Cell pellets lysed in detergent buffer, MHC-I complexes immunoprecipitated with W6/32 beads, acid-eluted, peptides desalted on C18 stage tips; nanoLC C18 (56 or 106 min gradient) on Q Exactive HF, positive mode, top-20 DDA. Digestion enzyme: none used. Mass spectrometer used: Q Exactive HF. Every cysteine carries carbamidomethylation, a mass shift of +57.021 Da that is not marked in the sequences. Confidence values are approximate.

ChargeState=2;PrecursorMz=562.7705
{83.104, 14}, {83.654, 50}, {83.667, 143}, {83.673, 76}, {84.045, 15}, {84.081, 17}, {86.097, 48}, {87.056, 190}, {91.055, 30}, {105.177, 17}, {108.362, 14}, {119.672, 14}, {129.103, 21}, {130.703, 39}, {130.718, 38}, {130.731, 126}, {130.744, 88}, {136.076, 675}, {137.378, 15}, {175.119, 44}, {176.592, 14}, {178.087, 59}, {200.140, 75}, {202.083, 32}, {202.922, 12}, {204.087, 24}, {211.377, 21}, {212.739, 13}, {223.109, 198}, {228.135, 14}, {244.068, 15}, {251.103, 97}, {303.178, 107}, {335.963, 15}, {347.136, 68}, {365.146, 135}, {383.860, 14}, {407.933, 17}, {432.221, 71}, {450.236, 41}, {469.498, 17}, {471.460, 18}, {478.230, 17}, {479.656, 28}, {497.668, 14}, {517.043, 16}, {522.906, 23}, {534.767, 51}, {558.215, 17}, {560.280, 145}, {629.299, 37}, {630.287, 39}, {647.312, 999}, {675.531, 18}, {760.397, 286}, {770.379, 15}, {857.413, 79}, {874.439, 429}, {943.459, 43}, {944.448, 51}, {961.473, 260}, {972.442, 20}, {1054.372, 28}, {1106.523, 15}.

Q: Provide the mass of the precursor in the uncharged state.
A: First m/z − 1.00728, then × 2: 1123.526 Da.

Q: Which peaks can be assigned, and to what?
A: 84.045 (imm E-H2O), 86.097 (imm L/I), 87.056 (imm N), 136.076 (imm Y), 175.119 (y(1)), 200.140 (internal-NL-CO), 202.083 (internal-SN), 223.109 (a(2)), 228.135 (internal-NL), 251.103 (b(2)), 303.178 (y(2)), 347.136 (b(3)-H2O), 365.146 (b(3)), 432.221 (y(3)), 450.236 (a(4)), 478.230 (b(4)), 560.280 (y(4)), 629.299 (y(5)-H2O), 630.287 (y(5)-NH3), 647.312 (y(5)), 760.397 (y(6)), 857.413 (y(7)-NH3), 874.439 (y(7)), 943.459 (y(8)-H2O), 944.448 (y(8)-NH3), 961.473 (y(8))

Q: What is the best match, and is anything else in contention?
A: YSNLSQEQR, 0.99

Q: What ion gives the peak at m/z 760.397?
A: m/z 760.397, ion y(6), the last 6 residues (LSQEQR), charge 1+.

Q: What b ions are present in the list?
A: b2, b3 and b4.